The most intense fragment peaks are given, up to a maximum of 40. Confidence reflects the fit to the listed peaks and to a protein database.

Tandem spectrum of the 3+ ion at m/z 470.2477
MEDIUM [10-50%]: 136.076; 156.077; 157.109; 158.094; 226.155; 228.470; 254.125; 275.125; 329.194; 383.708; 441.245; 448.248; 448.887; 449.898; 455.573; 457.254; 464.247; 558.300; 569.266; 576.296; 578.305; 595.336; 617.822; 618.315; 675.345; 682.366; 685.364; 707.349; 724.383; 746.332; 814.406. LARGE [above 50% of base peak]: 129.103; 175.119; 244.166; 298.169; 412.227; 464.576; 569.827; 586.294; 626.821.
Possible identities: {"RTAQEVETYRR": 0.99}
Modifications: none
Calculated monoisotopic mass: 1407.7219 Da
Backbone bonds with an ion: 8 of 10
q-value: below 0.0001
Taxon: Homo sapiens
Precursor neutral mass: 1407.721 Da
Assigned peaks:
m/z 175.119: y1
m/z 595.336: y4
m/z 298.169: y4++
m/z 724.383: y5
m/z 412.227: y6++
m/z 576.296: y9++
m/z 626.821: y10++
m/z 329.194: b3
m/z 457.254: b4
m/z 586.294: b5
m/z 685.364: b6
m/z 814.406: b7
m/z 617.822: b10++
m/z 157.109: y1-H2O
m/z 158.094: y1-NH3
m/z 578.305: y4-NH3
m/z 707.349: y5-NH3
m/z 618.315: y10-NH3++
m/z 569.266: b5-NH3
m/z 558.300: a5
m/z 464.247: p-H2O+++
m/z 464.576: p-NH3+++
m/z 136.076: imm(Y)

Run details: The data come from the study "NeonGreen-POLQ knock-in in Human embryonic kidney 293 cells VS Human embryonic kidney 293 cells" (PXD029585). Taxon: Homo sapiens. Peptides were produced with trypsin as the protease. MS instrument: Orbitrap Exploris 480 | fragmentation: HCD.